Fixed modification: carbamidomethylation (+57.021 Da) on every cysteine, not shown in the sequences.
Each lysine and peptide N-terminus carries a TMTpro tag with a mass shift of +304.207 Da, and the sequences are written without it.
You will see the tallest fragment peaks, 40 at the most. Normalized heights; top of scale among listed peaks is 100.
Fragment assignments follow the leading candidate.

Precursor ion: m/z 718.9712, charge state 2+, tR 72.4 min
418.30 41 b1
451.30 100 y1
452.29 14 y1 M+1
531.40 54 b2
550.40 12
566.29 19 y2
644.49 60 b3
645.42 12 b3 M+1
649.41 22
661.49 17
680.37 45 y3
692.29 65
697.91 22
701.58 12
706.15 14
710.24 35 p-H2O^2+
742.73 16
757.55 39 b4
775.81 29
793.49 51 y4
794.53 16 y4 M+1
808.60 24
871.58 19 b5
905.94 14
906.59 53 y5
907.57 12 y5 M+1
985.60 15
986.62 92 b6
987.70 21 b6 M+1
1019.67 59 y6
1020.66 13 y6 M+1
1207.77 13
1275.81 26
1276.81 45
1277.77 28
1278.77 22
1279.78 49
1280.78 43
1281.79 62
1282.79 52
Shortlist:
1) LLLLNDK | 0.99
Molecular formula: C54[13C]14H119N11[15N]4O17 | Calculated monoisotopic mass: 1435.9259 Da | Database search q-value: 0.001

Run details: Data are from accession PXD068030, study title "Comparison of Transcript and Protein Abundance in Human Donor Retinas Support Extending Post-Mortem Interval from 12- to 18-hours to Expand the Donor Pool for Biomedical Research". Material from Homo sapiens was analysed. Proteins were digested with trypsin. Run on Orbitrap Eclipse, fragmented with CID. Low-resolution MS/MS; allow 0.5 m/z on fragment masses.